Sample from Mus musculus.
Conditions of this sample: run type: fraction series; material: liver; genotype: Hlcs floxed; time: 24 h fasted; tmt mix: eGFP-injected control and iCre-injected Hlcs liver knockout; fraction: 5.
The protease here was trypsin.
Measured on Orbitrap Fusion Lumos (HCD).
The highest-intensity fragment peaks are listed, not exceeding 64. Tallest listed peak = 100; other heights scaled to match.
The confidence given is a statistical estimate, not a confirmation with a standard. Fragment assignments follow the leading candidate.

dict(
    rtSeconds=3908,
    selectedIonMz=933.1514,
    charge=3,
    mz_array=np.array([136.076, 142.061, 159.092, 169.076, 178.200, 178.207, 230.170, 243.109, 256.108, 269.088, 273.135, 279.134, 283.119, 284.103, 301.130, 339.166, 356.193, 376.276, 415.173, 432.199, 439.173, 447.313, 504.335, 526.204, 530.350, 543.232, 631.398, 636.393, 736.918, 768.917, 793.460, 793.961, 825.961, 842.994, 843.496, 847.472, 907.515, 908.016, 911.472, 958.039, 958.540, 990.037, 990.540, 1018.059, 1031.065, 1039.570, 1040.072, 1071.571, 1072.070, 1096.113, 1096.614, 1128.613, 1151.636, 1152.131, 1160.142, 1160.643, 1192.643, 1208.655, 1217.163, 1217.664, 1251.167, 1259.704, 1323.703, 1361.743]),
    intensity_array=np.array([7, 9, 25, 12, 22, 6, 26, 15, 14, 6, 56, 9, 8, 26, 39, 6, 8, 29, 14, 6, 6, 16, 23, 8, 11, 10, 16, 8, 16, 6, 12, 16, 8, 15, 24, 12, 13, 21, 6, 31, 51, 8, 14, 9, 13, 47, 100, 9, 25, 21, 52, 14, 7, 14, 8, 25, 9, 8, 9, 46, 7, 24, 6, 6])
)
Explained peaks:
ion	m/z
y17-CH4SO++ M+1	1040.072
a2	273.135
y16-CH4SO++ M+1	958.540
y17-CH4SO++	1039.570
b2	301.130
y16-CH4SO++	958.039
y1	376.276
intact tag	230.170
b2-NH3	284.103
immonium W	159.092
y10-CH4SO	1259.704
y4-CH4SO	631.398
y12-CH4SO++	736.918
y2	447.313
y16++ M+1	990.540
b3	415.173
y6-CH4SO	847.472
y3-CH4SO	530.350
b4	543.232
y17++	1071.571
b4-NH3	526.204
b2-H2O	283.119
y16++	990.037
internal NQL	356.193
immonium Y	136.076
y10	1323.703
y12++	768.917
y6	911.472
Candidate: NWNQLYTEVLGRPTTLSETM(ox)AK(tmt)
Conf.: 90%
Runners-up: none
Mods: oxidation on M20 and a TMT 6/10/11-plex tag on K22
Calculated mass: 2796.4319 Da
Explained intensity: 55%
From protein: UDP-glucuronosyltransferase (Ugt2b34, Q8K154)
Position in protein: 234-255
Neutral mass: 2796.432 Da
Order not fixed by the main ion series: N1-W2, T7-L10, G11-R12, P13-L16, S17-M20